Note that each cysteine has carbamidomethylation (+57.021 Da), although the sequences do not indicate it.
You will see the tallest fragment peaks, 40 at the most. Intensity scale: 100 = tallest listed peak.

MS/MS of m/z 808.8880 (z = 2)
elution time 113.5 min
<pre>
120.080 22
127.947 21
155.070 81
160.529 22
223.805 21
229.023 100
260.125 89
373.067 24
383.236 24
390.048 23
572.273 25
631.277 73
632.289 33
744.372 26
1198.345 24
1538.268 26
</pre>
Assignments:
y3	260.13
b5	631.28
b6	744.37
Sequences that fit: {"[Acetyl]-AELQM[Oxidation]LLEEEIPSG": "60%"}
Neutral mass: 1615.761 Da

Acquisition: The sample originates from Homo sapiens. Protease: Lys-N. Precursors were fragmented using HCD; instrument: Orbitrap Eclipse.